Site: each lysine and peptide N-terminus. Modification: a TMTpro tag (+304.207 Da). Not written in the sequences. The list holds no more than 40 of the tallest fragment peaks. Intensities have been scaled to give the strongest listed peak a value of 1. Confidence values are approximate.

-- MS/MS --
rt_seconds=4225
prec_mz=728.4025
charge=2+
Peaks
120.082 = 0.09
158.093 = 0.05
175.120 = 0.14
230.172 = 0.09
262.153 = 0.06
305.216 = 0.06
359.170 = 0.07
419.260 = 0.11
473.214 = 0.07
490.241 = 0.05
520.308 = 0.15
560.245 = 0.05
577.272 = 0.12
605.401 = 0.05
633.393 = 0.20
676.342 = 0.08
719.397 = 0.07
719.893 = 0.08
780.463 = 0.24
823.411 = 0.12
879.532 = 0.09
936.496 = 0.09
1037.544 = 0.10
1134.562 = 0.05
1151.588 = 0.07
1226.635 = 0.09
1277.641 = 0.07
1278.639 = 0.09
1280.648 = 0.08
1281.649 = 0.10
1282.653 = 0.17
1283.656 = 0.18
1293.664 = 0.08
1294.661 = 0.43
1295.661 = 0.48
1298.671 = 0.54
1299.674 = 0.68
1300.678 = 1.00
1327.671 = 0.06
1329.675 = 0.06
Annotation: 175.120: y1 +R, 262.153: y2 +S, 490.241: y4 +NN, 577.272: y5 +S, 676.342: y6 +V, 823.411: y7 +F, 936.496: y8 +L, 1037.544: y9 +T, 419.260: b1 +N, 520.308: b2 +T, 633.393: b3 +L, 780.463: b4 +F, 879.532: b5 +V, 158.093: y1-17, 359.170: y3-17, 473.214: y4-17, 560.245: y5-17, 605.401: a3, 719.397: parent-18^2, 719.893: parent-17^2, 120.082: imm. F, 305.216: whole tag
Peptide call: NTLFVSNNSR (99%)
Modifications: only the fixed ones | Precursor error: +7.0 ppm | Matched intensity: 33% | Protein match: Chronophin (Pdxp, P60487) | Species: Mus musculus

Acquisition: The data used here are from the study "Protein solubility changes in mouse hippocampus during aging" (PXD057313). The analysed material came from Mus musculus. The sample: run type: fraction series; material: hippocampus; fraction: 1. Digest: trypsin. Fragmentation was carried out by HCD, with Orbitrap Exploris 480 as the instrument.